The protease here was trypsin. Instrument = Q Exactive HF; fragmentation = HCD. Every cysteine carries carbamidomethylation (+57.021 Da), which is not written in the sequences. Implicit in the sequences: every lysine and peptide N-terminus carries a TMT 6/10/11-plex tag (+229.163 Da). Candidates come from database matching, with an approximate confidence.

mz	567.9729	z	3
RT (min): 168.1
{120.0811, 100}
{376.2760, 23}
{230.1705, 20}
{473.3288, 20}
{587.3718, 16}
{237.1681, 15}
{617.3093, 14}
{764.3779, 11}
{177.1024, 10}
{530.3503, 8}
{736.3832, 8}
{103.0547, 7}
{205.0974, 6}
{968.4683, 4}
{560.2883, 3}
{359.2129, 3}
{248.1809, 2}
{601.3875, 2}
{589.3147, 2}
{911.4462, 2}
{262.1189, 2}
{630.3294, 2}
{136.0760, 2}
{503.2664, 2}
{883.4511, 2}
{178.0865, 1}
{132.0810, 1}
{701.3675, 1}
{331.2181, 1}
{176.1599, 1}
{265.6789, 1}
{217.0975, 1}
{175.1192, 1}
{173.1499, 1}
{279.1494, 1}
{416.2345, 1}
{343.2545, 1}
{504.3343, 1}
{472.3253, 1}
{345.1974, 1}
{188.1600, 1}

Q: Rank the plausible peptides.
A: EGSGGFFGFGGPK
Confidence: very strong, 99%

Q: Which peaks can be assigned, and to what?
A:
y1+ 376.28
y2+ 473.33
y2++ 237.17
y3+ 530.35
y3++ 265.68
y4+ 587.37
b1+ 359.21
b2+ 416.23
b3+ 503.27
b4+ 560.29
b5+ 617.31
b6+ 764.38
b7+ 911.45
b8+ 968.47
a1+ 331.22
a5+ 589.31
a6+ 736.38
a7+ 883.45
int. GF-CO 177.10
int. GF 205.10
int. GGF 262.12
imm(F) 120.08
cleaved tag 230.17